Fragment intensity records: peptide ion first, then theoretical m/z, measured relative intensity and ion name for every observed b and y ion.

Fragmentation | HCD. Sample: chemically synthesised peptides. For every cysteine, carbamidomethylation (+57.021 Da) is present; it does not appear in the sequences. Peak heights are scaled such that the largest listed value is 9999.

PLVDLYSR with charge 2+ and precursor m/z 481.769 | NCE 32
	175.12;500 "y_1"
	211.14;4399 "b_2"
	262.15;200 "y_2"
	310.21;300 "b_3"
	425.21;800 "y_3"
	538.30;3701 "y_4"
	653.33;5000 "y_5"
	752.39;9999 "y_6"
	865.48;4899 "y_7"

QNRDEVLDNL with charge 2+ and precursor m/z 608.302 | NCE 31
	132.10;900 "y_1"
	246.14;2400 "y_2"
	322.14;900 "b_5^2+"
	371.68;1700 "b_6^2+"
	485.73;1000 "b_8^2+"
	643.28;6098 "b_5"
	742.35;9999 "b_6"
	855.43;4099 "b_7"
	970.46;6699 "b_8"
	1084.50;1500 "b_9"

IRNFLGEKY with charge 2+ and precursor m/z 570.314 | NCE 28
	182.08;1700 "y_1"
	270.19;300 "b_2"
	310.18;1999 "y_2"
	384.24;100 "b_3"
	439.22;200 "y_3"
	479.78;800 "b_8^2+"
	496.24;800 "y_4"
	513.77;200 "y_8^2+"
	531.30;500 "b_4"
	609.32;200 "y_5"
	644.39;2900 "b_5"
	701.41;1800 "b_6"
	830.45;9999 "b_7"
	870.44;200 "y_7"

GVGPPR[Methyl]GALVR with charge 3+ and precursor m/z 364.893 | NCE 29
	157.10;900 "b_2"
	175.12;1200 "y_1"
	391.75;1500 "y_7^2+"
	440.28;1000 "y_8^2+"
	459.78;200 "b_10^2+"
	468.79;9999 "y_9^2+"
	515.33;600 "y_5"

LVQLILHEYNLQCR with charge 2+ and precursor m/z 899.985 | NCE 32
	175.12;700 "y_1"
	213.16;1700 "b_2"
	335.15;400 "y_2"
	341.22;9999 "b_3"
	454.30;5898 "b_4"
	463.21;600 "y_3"
	560.25;2199 "y_8^2+"
	567.39;1999 "b_5"
	576.29;700 "y_4"
	616.80;600 "y_9^2+"
	673.34;800 "y_10^2+"
	680.47;500 "b_6"
	690.34;1000 "y_5"
	729.88;600 "y_11^2+"
	793.91;1000 "y_12^2+"
	817.53;700 "b_7"
	843.44;700 "y_13^2+"
	853.40;3501 "y_6"
	946.57;600 "b_8"
	982.44;4799 "y_7"
	1109.64;300 "b_9"
	1119.50;9599 "y_8"
	1232.58;8500 "y_9"
	1336.76;200 "b_11"
	1345.67;3501 "y_10"
	1458.75;1400 "y_11"
	1586.81;600 "y_12"